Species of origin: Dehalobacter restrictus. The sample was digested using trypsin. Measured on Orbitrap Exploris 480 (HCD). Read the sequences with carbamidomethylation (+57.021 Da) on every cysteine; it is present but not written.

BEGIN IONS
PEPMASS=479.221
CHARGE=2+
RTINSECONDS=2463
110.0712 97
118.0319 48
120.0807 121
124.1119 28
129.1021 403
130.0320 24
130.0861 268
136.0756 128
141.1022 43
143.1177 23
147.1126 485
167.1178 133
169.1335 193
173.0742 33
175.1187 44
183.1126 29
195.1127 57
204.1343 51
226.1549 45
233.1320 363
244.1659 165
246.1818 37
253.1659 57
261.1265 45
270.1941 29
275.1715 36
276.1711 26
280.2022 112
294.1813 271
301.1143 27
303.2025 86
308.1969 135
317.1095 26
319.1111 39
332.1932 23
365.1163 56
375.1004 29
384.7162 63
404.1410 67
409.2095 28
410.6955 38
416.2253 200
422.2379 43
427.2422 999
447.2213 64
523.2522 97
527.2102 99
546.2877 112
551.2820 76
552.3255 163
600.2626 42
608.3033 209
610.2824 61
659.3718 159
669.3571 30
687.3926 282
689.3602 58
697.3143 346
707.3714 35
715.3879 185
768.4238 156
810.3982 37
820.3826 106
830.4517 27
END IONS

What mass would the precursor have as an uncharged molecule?
956.427 Da, from (m/z − 1.00728) × 2.

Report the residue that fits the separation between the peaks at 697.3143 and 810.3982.
Measured gap 113.0839 versus residue mass 113.0841: a match to leucine or isoleucine (L/I).

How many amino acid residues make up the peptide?
8 residues.

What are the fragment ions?
| m/z | ion |
|---|---|
| 147.1126 | y1 +K |
| 294.1813 | y2 +F |
| 409.2095 | y3 +D |
| 523.2522 | y4 +N |
| 610.2824 | y5 +S |
| 697.3143 | y6 +S |
| 810.3982 | y7 +I |
| 261.1265 | b2 +M[+15.9949]I |
| 129.1021 | y1-H2O |
| 130.0861 | y1-NH3 |
| 276.1711 | y2-H2O |
| 600.2626 | b6-CH4SO |
| 233.1320 | a2 |
| 447.2213 | precursor-CH4SO^2 |
| 317.1095 | internal-SND |
| 404.1410 | internal-SSND |
| 120.0807 | Imm-F |

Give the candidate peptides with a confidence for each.
1. M[+15.9949]ISSNDFK [0.99]

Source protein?
Elongation factor P (efp, A0A857DIC0), residues 1 to 8.

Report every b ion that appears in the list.
b2.